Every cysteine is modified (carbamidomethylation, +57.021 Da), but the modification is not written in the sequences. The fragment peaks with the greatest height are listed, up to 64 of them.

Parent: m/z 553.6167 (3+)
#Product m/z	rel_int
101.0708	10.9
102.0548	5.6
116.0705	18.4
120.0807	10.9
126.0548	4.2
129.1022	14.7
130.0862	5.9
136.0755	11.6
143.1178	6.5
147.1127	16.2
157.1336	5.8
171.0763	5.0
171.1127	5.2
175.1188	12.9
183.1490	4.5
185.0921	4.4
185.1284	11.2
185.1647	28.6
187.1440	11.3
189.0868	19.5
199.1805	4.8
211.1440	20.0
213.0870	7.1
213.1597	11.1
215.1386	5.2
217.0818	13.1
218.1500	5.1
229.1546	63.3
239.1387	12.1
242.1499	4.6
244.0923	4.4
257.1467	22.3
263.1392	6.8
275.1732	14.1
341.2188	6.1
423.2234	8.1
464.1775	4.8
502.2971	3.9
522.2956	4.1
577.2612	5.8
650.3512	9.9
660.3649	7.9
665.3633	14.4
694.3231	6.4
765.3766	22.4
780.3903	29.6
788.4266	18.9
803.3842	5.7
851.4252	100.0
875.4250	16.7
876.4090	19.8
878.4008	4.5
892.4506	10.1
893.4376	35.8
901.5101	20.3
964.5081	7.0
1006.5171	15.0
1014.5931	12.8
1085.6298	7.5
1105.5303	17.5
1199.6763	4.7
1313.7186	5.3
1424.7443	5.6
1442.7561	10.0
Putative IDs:
  SEENNALLQEDLKR: 0.99
Mods: none
Molecular formula: C68H115N21O27
Error: +0.7 ppm
Explained intensity: 18%
Observed mass: 1657.828 Da
Order taken from the database: S1-E2, E10-K13
Identified fragments:
101.0708,immonium Q
102.0548,immonium E
175.1188,y1
189.0868,a2
217.0818,b2
660.3649,y5
788.4266,y6
901.5101,y7
1014.5931,y8
1085.6298,y9
1199.6763,y10
1313.7186,y11
1424.7443,y12-H2O
1442.7561,y12

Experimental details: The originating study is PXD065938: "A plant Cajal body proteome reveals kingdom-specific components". The material is from Nicotiana benthamiana. Recorded for this sample: material: leaf nuclear fractions and isolated Cajal bodies; extract: fluorescence-activated sorted nuclei and particles, crosslink reversed; method: label-free, Orbitrap Exploris 480, top20 HCD; pooled peak list. Protease used: trypsin. Processing: isotope clusters collapsed and converted to charge 1; other peaks left as measured.